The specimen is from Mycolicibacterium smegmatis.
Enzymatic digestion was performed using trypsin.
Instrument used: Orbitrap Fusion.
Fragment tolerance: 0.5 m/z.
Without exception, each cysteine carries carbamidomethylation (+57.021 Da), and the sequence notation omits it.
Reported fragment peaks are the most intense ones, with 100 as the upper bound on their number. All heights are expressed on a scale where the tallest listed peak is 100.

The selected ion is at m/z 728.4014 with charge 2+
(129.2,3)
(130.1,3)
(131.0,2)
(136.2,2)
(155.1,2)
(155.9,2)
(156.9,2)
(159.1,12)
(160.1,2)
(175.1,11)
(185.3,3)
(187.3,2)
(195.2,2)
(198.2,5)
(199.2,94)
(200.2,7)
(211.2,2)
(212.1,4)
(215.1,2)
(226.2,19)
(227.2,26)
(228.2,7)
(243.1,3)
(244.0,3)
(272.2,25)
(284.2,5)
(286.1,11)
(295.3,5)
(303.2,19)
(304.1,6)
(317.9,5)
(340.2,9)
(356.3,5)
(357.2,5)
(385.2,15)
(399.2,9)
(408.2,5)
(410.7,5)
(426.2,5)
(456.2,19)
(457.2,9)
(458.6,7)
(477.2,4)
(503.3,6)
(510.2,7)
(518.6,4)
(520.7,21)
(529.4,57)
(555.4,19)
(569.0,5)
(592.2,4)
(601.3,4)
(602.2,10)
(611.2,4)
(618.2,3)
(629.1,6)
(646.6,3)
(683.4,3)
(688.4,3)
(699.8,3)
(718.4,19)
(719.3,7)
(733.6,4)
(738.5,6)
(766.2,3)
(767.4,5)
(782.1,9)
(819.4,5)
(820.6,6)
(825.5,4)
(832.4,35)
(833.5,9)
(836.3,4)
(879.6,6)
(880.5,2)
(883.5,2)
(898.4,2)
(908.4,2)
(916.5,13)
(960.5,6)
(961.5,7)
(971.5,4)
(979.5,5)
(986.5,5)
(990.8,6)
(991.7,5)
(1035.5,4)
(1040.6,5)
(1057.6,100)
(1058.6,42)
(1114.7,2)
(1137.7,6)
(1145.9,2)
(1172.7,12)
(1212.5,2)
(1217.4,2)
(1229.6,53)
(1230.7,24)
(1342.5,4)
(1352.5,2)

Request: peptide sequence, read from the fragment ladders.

The precursor is at m/z 728.4014, its charge is 2+, and its neutral mass is 1454.788 Da.

y ladder from the C-terminus, baseline water + proton = 19.018:
y1 175.1: +156.1 = R
y2 272.2: +97.1 = P
y3 385.2: +113.0 = L/I
y4 456.2: +71.0 = A
y5 555.4: +99.2 = V
y6 718.4: +163.0 = Y
y7 832.4: +114.0 = N
y8 960.5: +128.1 = K/Q
y9 1057.6: +97.1 = P
y10 1172.7: +115.1 = D
y11 1229.6: +56.9 = G
MH+ exceeds the last y ion by 226.2, corresponding to a gap that could be E + P, or L/I + L/I

b series | from N-terminus | start H+ (1.007):
b2 227.2: +226.2 = a gap that could be E + P, or L/I + L/I
b3 284.2: +57.0 = G
b4 399.2: +115.0 = D
b(n) 738.5: +339.3 = a stretch that the mass alone does not identify

Combined: [gap 226.2]GDP(K/Q)NYVALPR. These steps give only the mass of each gap. Any L could be I.

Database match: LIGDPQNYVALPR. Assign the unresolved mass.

LI accounts for the 226.2 gap (calc. 226.168).
Whole peptide: calculated 1454.788 Da, measured 1454.788.

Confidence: 99%
Identified fragments: 1057.6: y9, 199.2: a2, 529.4: y9^2, 1229.6: y11, 1058.6: y9+i, 832.4: y7, 227.2: b2, 272.2: y2, 1230.7: y11+i, 456.2: y4, 718.4: y6, 555.4: y5, 385.2: y3, 1172.7: y10, 175.1: y1, 833.5: y7+i, 399.2: b4, 719.3: y6+i, 960.5: y8, 738.5: b7, 1040.6: y9-NH3, 284.2: b3, 136.2: immonium Y